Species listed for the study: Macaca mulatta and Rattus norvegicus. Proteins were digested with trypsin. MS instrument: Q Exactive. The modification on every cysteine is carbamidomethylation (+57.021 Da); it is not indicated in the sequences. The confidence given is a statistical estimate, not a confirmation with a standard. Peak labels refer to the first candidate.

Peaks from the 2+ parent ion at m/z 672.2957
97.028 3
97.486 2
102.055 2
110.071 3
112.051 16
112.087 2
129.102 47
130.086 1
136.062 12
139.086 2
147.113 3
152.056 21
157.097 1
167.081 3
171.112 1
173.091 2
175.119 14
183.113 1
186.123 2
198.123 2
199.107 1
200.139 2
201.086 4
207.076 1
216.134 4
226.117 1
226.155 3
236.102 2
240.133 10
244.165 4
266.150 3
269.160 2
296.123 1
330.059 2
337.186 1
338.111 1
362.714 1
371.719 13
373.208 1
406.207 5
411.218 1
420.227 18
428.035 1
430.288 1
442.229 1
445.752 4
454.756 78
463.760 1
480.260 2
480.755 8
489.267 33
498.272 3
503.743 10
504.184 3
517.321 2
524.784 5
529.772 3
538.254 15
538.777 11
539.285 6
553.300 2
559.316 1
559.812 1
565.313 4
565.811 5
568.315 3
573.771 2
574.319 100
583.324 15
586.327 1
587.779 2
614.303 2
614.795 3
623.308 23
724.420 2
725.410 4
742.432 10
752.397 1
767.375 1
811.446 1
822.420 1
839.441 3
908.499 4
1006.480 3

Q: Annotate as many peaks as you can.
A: 175.12 y1; 430.29 y3; 517.32 y4; 742.43 y6; 371.72 y6++; 1006.48 y8; 503.74 y8++; 171.11 b2; 338.11 b3; 724.42 y6-H2O; 725.41 y6-NH3; 362.71 y6-H2O++; 811.45 y7-H3PO4; 908.50 y8-H3PO4; 454.76 y8-H3PO4++; 538.25 y9-H3PO4++; 573.77 y10-H3PO4++; 240.13 b3-H3PO4; 337.19 b4-H3PO4; 504.18 b5-H3PO4; 623.31 parent-H3PO4++; 568.32 PQSVR internal; 112.09 immonium R-NH3

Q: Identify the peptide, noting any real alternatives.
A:
- VAS[+79.9663]PS[+79.9663]PQSVRR, 99%

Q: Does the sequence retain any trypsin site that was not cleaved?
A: After R10; 1 in total.

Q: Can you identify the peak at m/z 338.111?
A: It is b3 at m/z 338.111: the first 3 residues (VAS), charge 1+.

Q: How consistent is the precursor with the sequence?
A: The computed m/z is 672.2971; the error is therefore -2.0 ppm.

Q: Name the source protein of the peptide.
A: Serine/arginine repetitive matrix protein 1 (SRRM1, F7FWH8, Macaca mulatta), residues 738 to 748.